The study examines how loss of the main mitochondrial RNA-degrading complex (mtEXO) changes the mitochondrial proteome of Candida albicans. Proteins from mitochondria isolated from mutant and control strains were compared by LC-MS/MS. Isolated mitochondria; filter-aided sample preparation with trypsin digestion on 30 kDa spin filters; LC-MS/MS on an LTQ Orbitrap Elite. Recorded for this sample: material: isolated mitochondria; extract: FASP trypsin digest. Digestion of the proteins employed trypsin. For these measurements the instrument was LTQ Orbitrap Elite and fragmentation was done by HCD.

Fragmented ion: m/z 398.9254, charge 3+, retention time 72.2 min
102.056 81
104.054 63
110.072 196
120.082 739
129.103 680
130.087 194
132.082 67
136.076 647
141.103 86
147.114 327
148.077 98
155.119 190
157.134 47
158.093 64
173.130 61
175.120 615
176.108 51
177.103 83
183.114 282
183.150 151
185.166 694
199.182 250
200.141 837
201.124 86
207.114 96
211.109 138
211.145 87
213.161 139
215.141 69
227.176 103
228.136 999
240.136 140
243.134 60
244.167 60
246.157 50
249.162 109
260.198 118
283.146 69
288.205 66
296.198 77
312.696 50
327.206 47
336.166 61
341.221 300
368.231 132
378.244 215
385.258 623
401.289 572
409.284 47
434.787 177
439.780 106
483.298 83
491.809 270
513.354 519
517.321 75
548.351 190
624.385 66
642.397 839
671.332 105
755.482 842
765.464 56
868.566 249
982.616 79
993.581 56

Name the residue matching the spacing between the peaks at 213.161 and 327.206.
The distance between the peaks is 114.045, which fits the residue mass of asparagine (N), 114.043.

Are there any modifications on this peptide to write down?
No, none to report.

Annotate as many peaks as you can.
y1 175.120, y2 288.205, y3 385.258, y4 513.354, y5 642.397, y6 755.482, y6(2+) 378.244, y7 868.566, y7(2+) 434.787, y8 982.616, y8(2+) 491.809, y9(2+) 548.351, b2 213.161, b3 327.206, y1-NH3 158.093, y3-NH3 368.231, y5-H2O 624.385, y5-H2O(2+) 312.696, y8-NH3(2+) 483.298, a2 185.166, internal-PI-CO 183.150, internal-LL-CO 199.182, internal-LN-CO 200.141, internal-PI 211.145, internal-LE-CO 215.141, internal-LL 227.176, internal-LN 228.136, internal-LE 243.134, internal-LNL 341.221, immonium E 102.056

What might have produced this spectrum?
VLNLLEKPIR 0.99

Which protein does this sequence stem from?
Nucleoporin NDC1 (CAALFM_C600560WA, A0A1D8PPE5), residues 565 to 574.

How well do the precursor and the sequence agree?
The calculated m/z is 398.9238, so the error is +4.0 ppm.